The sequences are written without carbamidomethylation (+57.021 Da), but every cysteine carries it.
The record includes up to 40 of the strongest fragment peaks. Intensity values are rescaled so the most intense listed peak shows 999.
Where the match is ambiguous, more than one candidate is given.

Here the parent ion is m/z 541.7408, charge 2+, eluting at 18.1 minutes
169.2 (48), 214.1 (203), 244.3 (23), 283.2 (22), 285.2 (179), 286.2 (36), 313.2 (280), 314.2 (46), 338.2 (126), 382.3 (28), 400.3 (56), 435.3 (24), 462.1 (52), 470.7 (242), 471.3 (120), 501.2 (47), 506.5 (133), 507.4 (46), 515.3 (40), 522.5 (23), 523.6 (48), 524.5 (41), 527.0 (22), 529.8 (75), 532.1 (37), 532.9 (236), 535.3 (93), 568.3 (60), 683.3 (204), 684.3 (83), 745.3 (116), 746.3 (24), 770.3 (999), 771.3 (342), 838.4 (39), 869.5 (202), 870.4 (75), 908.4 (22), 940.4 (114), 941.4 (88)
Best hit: AAAVSDDDYR, 99%
Modifications: none | Elemental formula: C44H67N13O19 | Calculated mass: 1081.4676 Da | Error: -0.5 ppm | Observed mass: 1081.467 Da
Interpreted peaks: 214.1: b3 | 285.2: a4 | 313.2: b4 | 338.2: y2 | 382.3: b5-H2O | 400.3: b5 | 470.7: y8++ | 506.5: y9++ | 515.3: b6 | 532.9: precursor-H2O++ | 568.3: y4 | 683.3: y5 | 684.3: y5 13C | 745.3: b8 | 746.3: b8 13C | 770.3: y6 | 771.3: y6 13C | 869.5: y7 | 870.4: y7 13C | 908.4: b9 | 940.4: y8

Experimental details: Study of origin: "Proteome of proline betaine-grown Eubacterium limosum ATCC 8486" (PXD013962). Sample origin: Eubacterium limosum. Sample conditions: strain: ATCC 8486; material: cells; medium: defined medium with 50 mM proline betaine; treatment: growth substrate proline betaine. The enzyme used for digestion was trypsin. Acquisition was done on Orbitrap Fusion. Fragment masses are of low resolution, good to about 0.5 m/z.